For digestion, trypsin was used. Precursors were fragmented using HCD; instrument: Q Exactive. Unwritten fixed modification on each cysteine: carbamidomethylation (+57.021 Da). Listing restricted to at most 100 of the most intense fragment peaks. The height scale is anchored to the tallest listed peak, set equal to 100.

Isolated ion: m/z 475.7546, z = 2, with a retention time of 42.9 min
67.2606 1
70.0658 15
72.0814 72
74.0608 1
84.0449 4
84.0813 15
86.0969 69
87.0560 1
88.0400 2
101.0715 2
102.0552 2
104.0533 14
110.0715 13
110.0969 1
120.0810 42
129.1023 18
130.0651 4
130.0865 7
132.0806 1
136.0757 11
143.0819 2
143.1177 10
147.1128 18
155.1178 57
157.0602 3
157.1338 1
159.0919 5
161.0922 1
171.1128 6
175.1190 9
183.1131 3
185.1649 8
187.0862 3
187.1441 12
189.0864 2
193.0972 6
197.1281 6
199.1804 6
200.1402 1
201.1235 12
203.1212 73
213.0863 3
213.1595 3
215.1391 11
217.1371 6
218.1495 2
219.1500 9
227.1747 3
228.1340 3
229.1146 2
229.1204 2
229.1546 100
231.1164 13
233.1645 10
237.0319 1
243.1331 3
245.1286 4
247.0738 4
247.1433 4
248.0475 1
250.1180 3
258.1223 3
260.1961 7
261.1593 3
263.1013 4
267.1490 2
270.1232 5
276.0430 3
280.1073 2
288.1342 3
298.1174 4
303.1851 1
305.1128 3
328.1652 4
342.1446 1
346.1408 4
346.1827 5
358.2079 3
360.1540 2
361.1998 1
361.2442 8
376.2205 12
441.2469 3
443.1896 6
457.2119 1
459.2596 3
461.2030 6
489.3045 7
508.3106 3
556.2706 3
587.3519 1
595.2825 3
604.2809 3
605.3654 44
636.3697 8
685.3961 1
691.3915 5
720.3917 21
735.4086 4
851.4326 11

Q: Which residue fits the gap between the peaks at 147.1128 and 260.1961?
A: Here the gap is 113.0833, a match for leucine or isoleucine (L/I) with its residue mass of 113.0841.

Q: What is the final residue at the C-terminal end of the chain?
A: That is lysine (K).

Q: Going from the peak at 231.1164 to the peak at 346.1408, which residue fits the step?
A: Gap of 115.0244 observed, consistent with residue mass 115.0269 for aspartate (D).

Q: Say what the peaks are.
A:
70.0658,immonium P
72.0814,immonium V
74.0608,immonium T
84.0813,immonium K-NH3
86.0969,immonium L/I
88.0400,immonium D
104.0533,immonium M
120.0810,immonium F
129.1023,y1-H2O
130.0865,y1-NH3
147.1128,y1
187.1441,internal TI-CO
197.1281,internal TI-H2O
203.1212,a2
213.0863,internal DP
215.1391,internal TI
231.1164,b2
245.1286,internal PF
247.0738,internal MD
260.1961,y2
303.1851,y5 2+
346.1408,b3
360.1540,internal DPF
361.2442,y3
459.2596,internal PFTI
461.2030,internal DPFT
508.3106,y4
587.3519,y5-H2O
605.3654,y5
720.3917,y6
851.4326,y7

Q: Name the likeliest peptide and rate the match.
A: VMDPFTIK, 0.99

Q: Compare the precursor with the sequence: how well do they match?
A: Calc. m/z 475.7544, error +0.4 ppm.